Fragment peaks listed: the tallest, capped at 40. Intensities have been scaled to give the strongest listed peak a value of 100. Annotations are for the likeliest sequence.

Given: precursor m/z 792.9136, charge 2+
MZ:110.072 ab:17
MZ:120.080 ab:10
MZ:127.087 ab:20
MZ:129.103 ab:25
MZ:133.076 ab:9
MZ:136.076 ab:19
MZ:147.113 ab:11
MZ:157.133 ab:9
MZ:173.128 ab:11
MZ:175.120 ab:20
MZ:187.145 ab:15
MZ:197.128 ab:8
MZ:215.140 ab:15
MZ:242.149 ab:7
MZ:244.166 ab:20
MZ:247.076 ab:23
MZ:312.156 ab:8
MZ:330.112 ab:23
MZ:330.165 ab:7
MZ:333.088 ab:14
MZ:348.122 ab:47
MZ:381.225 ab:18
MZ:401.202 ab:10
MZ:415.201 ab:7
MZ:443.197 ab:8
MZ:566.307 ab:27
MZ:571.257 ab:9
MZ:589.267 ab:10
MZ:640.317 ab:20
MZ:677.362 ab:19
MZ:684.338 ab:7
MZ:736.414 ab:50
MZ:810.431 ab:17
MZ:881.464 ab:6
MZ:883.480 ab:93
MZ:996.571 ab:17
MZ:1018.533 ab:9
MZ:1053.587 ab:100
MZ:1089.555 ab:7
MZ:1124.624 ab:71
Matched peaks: 147.113 y1+; 244.166 y2+; 381.225 y3+; 566.307 y5+; 736.414 y7+; 883.480 y8+; 996.571 y9+; 1053.587 y10+; 1124.624 y11+; 247.076 b2+; 348.122 b3+; 589.267 b6+; 129.103 y1-H2O+; 330.112 b3-H2O+; 443.197 b4-H2O+; 571.257 b6-H2O+; 684.338 b7-H2O+; 187.145 internal TL-CO; 197.128 internal TL-H2O; 215.140 internal TL; 242.149 internal LAG; 312.156 internal DTL-H2O; 330.165 internal DTL; 401.202 internal DTLA; 110.072 imm(H); 120.080 imm(F)
Proposed sequence: MDTLAGIFGIGQHPK
Match confidence: 0.99
Calculated monoisotopic mass: 1583.8130 Da; Explained intensity: 78%; Bonds covered: 11 of 14; Residues the ladder does not order: M1-D2, G9-I10, G11-Q12

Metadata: Material from Enterobacter cloacae was analysed. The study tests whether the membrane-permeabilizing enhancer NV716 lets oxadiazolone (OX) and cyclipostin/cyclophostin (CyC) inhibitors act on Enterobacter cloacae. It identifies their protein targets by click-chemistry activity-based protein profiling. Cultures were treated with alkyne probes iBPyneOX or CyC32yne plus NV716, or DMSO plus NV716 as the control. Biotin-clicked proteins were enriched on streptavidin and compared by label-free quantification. Conditions of this sample: strain: ATCC 23355; material: cell lysate; extract: streptavidin enrichment of click-labelled proteins. Proteins were proteolysed with trypsin. Data were collected on Q Exactive Plus. Multiply charged fragments may be listed at their singly charged m/z, since the data were charge-deconvoluted.